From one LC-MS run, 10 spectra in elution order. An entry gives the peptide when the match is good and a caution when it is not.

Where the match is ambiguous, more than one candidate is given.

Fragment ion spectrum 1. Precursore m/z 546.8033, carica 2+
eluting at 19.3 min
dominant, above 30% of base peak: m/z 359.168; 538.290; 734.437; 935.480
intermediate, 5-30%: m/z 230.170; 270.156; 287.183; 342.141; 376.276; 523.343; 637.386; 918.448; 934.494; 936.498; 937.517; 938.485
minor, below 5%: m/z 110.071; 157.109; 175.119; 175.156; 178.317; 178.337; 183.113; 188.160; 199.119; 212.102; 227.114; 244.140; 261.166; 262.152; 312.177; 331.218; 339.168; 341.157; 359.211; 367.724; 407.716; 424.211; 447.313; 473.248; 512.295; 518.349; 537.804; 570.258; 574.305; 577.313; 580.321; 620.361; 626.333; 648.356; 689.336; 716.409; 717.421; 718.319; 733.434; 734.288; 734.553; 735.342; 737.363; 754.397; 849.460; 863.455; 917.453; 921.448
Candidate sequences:
* RSDPNFK(+229.16) 0.99
Protein: Mitochondrial import receptor subunit TOM20 homolog (TOMM20, Q15388)
Peak assignments:
y1: 376.276
y2: 523.343
y3: 637.386
y4: 734.437
y4 2+: 367.724
y5: 849.460
y6: 936.498
b2: 244.140
b3: 359.168
b5: 570.258
y3-NH3: 620.361
y4-NH3 2+: 359.211
b2-NH3: 227.114
b3-H2O: 341.157
b3-NH3: 342.141
precursor-H2O 2+: 537.804
precursor-NH3 2+: 538.290
PN internal: 212.102
tag ion: 230.170

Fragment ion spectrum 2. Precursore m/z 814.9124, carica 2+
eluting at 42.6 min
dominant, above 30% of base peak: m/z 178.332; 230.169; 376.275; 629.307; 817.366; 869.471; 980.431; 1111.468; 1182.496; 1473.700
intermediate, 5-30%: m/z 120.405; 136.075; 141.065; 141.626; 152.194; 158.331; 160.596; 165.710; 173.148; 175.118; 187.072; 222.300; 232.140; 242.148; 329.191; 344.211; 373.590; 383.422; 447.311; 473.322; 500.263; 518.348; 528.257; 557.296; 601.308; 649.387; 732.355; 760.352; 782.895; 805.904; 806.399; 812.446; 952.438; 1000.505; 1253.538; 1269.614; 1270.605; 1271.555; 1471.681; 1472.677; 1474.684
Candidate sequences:
* (+229.16)-D(-18.01)NSTMGYMAAK(+229.16) 0.50
* (+229.16)-DNS(-18.01)TMGYMAAK(+229.16) 0.30
* (+229.16)-DNST(-18.01)MGYMAAK(+229.16) 0.05
Protein: Heat shock protein HSP 90-alpha (HSP90AA1, P07900)
Peak assignments (first sequence):
y1: 376.275
y2: 447.311
y3: 518.348
y4: 649.387
y5: 812.446
y6: 869.471
y7: 1000.505
b3: 528.257
b4: 629.307
b5: 760.352
b6: 817.366
b7: 980.431
b8: 1111.468
b9: 1182.496
b10: 1253.538
a3: 500.263
a4: 601.308
a5: 732.355
a7: 952.438
precursor-H2O 2+: 805.904
precursor-NH3 2+: 806.399
imm. Y: 136.075
tag ion: 230.169

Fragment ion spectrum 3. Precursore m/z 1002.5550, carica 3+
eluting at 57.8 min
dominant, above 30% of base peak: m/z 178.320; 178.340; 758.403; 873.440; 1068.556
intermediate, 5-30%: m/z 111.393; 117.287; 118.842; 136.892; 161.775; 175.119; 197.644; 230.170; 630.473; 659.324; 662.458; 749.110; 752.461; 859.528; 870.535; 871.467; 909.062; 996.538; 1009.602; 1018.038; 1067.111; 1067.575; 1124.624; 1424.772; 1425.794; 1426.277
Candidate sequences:
* (+229.16)-AK(+229.16)PDFK(+229.16)ELTVSNN(+0.98)DINEAGVR 0.90
Protein: Ribonuclease inhibitor (RNH1, P13489)
Peak assignments:
y1: 175.119
y7: 758.403
y8: 873.440
y17 2+: 1068.556
b4: 870.535
b7 2+: 752.461
b9 2+: 859.528
b10 2+: 909.062
b12 2+: 1009.602
b13 2+: 1067.111
b14 2+: 1124.624
a2: 630.473
precursor-H2O 3+: 996.538
tag ion: 230.170

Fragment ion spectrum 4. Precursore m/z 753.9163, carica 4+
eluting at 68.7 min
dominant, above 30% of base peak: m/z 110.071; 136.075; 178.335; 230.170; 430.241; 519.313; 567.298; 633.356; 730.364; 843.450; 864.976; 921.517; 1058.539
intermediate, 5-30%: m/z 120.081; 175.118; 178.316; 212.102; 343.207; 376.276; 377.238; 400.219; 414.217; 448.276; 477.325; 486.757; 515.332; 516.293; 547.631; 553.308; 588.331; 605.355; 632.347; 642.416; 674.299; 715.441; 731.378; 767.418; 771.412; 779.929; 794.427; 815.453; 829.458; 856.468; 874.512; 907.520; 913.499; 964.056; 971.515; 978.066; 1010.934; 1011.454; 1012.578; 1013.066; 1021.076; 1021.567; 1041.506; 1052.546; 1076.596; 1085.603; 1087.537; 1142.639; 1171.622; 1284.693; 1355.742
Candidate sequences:
* (+229.16)-FAANPNQN(+0.98)K(+229.16)NVALLSQLYHSPAR 0.85
* (+229.16)-FAANPNQNK(+229.16)N(+0.98)VALLSQLYHSPAR 0.10
Protein: ELAV-like protein 1 (ELAVL1, Q15717)
Peak assignments (first sequence):
y1: 175.118
y3: 343.207
y4: 430.241
y5: 567.298
y6: 730.364
y7: 843.450
y8: 971.515
y9: 1058.539
y10: 1171.622
y11: 1284.693
y12: 1355.742
y16 2+: 1021.076
b1: 377.238
b2: 448.276
b3: 519.313
b4: 633.356
b8: 1087.537
b10 2+: 779.929
b11 2+: 829.458
b12 2+: 864.976
b13 2+: 921.517
b14 2+: 978.066
b15 2+: 1021.567
b16 2+: 1085.603
y9-NH3: 1041.506
b10-NH3 2+: 771.412
b12-NH3 2+: 856.468
b15-H2O 2+: 1012.578
b15-NH3 2+: 1013.066
b16-H2O 2+: 1076.596
NP internal: 212.102
LYH internal: 414.217
K(+229.16)NVA internal: 642.416
imm. H: 110.071
imm. F: 120.081
imm. Y: 136.075
tag ion: 230.170

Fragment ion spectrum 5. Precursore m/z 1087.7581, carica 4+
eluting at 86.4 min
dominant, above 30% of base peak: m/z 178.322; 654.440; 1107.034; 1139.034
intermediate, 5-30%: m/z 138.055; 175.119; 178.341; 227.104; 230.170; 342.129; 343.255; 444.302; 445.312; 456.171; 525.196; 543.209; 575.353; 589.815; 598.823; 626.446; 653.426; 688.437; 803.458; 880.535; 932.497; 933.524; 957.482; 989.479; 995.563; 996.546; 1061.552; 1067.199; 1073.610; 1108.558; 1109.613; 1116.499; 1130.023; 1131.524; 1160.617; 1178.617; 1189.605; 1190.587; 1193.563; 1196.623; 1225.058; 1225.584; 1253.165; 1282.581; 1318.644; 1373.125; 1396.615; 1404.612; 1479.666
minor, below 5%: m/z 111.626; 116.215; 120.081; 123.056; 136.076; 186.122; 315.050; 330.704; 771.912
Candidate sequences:
* (+229.16)-LTPLPEDNSMNVDQDGDPSDRM(+15.99)EVQEQEEDISSLIR with an M+1 precursor 0.98
Protein: DNA-dependent protein kinase catalytic subunit (PRKDC, P78527)
Peak assignments:
y1: 175.119
y5: 575.353
y6: 688.437
y7: 803.458
y8: 932.497
y9: 1061.552
y10: 1189.605
y11: 1318.644
y16 2+: 989.479
y19 2+: 1139.034
y21 2+: 1225.058
y22 2+: 1282.581
b1: 343.255
b2: 444.302
b4: 654.440
b6: 880.535
b7: 995.563
b8: 1109.613
b9: 1196.623
y16-CH4SO 2+: 957.482
y19-CH4SO 2+: 1107.034
y19-H2O 2+: 1130.023
b9-H2O: 1178.617
a4: 626.446
PE internal: 227.104
PED internal: 342.129
PEDN internal: 456.171
PEDNS internal: 543.209
tag ion: 230.170

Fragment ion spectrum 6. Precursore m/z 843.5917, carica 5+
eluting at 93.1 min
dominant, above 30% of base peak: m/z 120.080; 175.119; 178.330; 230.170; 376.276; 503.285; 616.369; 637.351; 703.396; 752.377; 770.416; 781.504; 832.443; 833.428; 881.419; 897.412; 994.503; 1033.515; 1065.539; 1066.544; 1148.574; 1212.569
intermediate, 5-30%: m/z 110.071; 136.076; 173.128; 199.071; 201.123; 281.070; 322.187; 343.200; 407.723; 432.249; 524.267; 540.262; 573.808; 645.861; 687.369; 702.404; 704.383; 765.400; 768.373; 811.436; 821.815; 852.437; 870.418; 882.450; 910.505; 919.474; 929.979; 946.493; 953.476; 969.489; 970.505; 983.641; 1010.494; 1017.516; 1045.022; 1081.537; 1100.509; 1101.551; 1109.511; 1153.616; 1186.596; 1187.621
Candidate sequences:
* (+229.16)-MAAISESNINLC(+57.02)GSHC(+57.02)GVSIGEDGPSQM(+15.99)ALEDLAMFR with an M+1 precursor 0.80
* (+229.16)-MAAISESNINLC(+57.02)GSHC(+57.02)GVSIGEDGPSQMALEDLAM(+15.99)FR with an M+1 precursor 0.05
Protein: Transketolase (TKT, P29401)
Peak assignments (first sequence):
y1: 175.119
y2: 322.187
y4: 524.267
y5: 637.351
y6: 752.377
y7: 881.419
y8: 994.503
y9: 1065.539
y10: 1212.569
b2: 432.249
b3: 503.285
b4: 616.369
b5: 703.396
b6: 832.443
b7: 919.474
b8: 1033.515
b19 2+: 1109.511
y10-CH4SO: 1148.574
b19-H2O 2+: 1100.509
IS-CO internal: 173.128
IS internal: 201.123
AAIS internal: 343.200
imm. H: 110.071
imm. F: 120.080
tag ion: 230.170
y9 13C: 1066.544

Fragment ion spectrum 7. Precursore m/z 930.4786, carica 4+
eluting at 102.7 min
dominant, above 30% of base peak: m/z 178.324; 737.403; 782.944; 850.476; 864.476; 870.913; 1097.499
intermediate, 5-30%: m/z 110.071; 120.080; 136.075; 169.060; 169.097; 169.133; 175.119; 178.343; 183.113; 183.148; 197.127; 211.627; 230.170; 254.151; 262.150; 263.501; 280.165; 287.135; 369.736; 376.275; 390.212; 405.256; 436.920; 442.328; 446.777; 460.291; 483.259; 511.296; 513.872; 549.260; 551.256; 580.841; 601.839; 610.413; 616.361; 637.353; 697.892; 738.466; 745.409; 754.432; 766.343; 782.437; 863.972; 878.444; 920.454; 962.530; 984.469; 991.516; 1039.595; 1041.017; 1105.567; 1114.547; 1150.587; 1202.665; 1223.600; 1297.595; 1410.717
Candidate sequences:
* (+229.16)-VLPAQATEYAFAFIQVPQD(-18.01)DDARTDAVDSVVR 0.10
* (+229.16)-VLPAQATEYAFAFIQVPQDD(-18.01)DARTDAVDSVVR 0.10
* (+229.16)-VLPAQATEYAFAFIQVPQDDD(-18.01)ARTDAVDSVVR 0.10
* (+229.16)-VLPAQATEYAFAFIQVPQDDDARTD(-18.01)AVDSVVR 0.10
Peak assignments (first sequence):
y1: 175.119
y4: 460.291
y7: 745.409
y16 2+: 870.913
y17 2+: 920.454
y18 2+: 984.469
y19 2+: 1041.017
y20 2+: 1114.547
y22 2+: 1223.600
b2: 442.328
b4: 610.413
b5: 738.466
b8: 1039.595
b9: 1202.665
y20-H2O 2+: 1105.567
imm. F: 120.080
imm. Y: 136.075
tag ion: 230.170

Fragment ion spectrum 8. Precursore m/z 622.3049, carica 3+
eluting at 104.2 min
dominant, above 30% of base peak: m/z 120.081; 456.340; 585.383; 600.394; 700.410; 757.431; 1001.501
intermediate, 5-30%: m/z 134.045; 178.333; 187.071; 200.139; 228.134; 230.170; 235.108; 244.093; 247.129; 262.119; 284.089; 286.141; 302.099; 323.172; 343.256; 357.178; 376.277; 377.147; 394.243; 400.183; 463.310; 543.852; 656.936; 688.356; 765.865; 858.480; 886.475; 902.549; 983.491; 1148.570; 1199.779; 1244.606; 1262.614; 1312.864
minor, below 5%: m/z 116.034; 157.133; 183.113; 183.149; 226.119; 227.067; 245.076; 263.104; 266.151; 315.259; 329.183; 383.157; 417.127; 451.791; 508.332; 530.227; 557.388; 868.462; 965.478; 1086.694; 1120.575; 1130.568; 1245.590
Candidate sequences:
* (+229.16)-LLEDGEDFNLGDALD 0.99
Protein: Keratin, type I cytoskeletal 18 (KRT18, P05783) | Specificity: one end was not made by the enzyme
Peak assignments:
y1: 134.045
y2: 247.129
b1: 343.256
b2: 456.340
b3: 585.383
b4: 700.410
b5: 757.431
b6: 886.475
b7: 1001.501
b8: 1148.570
b9: 1262.614
y1-H2O: 116.034
b6-H2O: 868.462
b7-H2O: 983.491
b8-H2O: 1130.568
b9-H2O: 1244.606
b9-NH3: 1245.590
a1: 315.259
a3: 557.388
a6: 858.480
a8: 1120.575
GE internal: 187.071
NL-CO internal: 200.139
ED-H2O internal: 227.067
NL internal: 228.134
DF-CO internal: 235.108
GDA internal: 244.093
ED internal: 245.076
FN internal: 262.119
DF internal: 263.104
EDG-H2O internal: 284.089
LGD internal: 286.141
EDG internal: 302.099
LGDA internal: 357.178
DFN internal: 377.147
NLGD internal: 400.183
DGED internal: 417.127
imm. F: 120.081
tag ion: 230.170

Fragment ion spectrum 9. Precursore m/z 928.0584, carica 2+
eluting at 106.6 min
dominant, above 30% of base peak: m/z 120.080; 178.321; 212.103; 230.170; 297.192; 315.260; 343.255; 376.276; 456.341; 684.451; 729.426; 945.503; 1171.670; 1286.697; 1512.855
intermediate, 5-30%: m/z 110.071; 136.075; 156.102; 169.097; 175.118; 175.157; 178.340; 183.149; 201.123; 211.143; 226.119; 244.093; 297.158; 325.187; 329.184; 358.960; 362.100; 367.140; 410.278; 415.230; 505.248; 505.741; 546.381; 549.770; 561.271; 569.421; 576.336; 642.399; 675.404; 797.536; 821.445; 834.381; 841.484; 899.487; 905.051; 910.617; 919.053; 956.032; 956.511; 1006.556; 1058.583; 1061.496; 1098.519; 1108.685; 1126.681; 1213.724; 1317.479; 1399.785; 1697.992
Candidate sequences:
* (+229.16)-IILDLISESPIK(+72.02)GR 0.75
Peak assignments:
y1: 175.118
y5: 642.399
y6: 729.426
y8: 945.503
y9: 1058.583
y10: 1171.670
y11: 1286.697
y12: 1399.785
y13: 1512.855
b1: 343.255
b2: 456.341
b3: 569.421
b4: 684.451
b5: 797.536
b6: 910.617
b8: 1126.681
b9: 1213.724
y3-NH3: 415.230
b8-H2O: 1108.685
a1: 315.260
precursor-H2O 2+: 919.053
PI-CO internal: 183.149
IS internal: 201.123
PI internal: 211.143
tag ion: 230.170

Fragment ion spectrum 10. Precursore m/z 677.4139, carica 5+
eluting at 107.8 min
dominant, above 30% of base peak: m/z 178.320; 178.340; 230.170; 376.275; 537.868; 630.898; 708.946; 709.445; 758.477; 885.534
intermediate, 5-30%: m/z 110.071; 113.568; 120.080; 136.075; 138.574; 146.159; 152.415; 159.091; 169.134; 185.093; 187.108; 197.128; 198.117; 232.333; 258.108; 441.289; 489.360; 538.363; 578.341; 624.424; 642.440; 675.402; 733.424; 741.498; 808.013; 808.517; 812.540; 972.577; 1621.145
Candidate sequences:
* (+229.16)-VLLSVAC(+57.02)ILAQEQLVVGVADK(+229.16)DLLK(+229.16) with an M+1 precursor 0.90
Protein: Bifunctional coenzyme A synthase (COASY, Q13057)
Peak assignments:
y1: 376.275
y2: 489.360
y5 2+: 537.868
y7 2+: 630.898
y9 2+: 708.946
y10 2+: 758.477
y11 2+: 808.013
b4: 642.440
b5: 741.498
b6: 812.540
b7: 972.577
b4-H2O: 624.424
tag ion: 230.170
y9 2+ 13C: 709.445
y11 2+ 13C: 808.517

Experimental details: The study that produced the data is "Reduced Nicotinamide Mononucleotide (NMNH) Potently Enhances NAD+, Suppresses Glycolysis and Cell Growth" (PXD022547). The sample originates from Homo sapiens. Proteins extracted in 8 M urea, reduced, alkylated, trypsin digested 14 h, TMT sixplex labelled, pooled, desalted, HPLC fractionated; nano-LC-MS/MS on Orbitrap Fusion Lumos in data-dependent acquisition. The sample: material: cultured cells. Cleaved with trypsin. Which instrument and fragmentation? Orbitrap Fusion Lumos and HCD.